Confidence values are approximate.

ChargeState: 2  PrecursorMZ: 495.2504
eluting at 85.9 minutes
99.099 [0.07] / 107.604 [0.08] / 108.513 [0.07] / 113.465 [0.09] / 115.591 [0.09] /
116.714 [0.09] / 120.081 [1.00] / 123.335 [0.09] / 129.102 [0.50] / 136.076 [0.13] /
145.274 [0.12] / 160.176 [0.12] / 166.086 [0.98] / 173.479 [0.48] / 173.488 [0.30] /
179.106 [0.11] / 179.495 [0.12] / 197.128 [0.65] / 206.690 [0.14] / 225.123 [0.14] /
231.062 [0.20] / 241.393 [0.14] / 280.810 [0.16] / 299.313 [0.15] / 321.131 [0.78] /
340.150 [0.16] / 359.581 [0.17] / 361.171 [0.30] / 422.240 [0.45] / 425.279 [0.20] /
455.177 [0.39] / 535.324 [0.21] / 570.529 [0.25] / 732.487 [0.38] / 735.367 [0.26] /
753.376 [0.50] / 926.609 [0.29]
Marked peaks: 120.08: immonium F; 166.09: y1; 197.13: a2; 225.12: b2; 231.06: int. DD; 340.15: b3; 422.24: y4; 455.18: b4; 535.32: y5; 735.37: b7-H2O; 753.38: b7
What it could be:
1) [Gln->pyro-Glu]-QLDDLKGAF (99%)
Precursor error: -0.3 ppm | Intensity explained: 48% | Backbone bonds with an ion: 6 of 8 | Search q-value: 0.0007 | Protein: Hemoglobin fetal subunit beta (P02081) | Protein positions: 76-84 | Precursor neutral mass: 988.486 Da | Order not shown by the fragments: Q1-L2, K6-G7

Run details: Species of origin: Homo sapiens. The sample: run type: fraction series; strain: SK-N-MC expressing HLA-A*02:01; material: cells; health: Ewing sarcoma; treatment: untreated; extract: HLA class I peptides (bb7.2 immunoprecipitation); fraction: 9. Enzyme field: none; sample not digested. The instrument used was Orbitrap Fusion.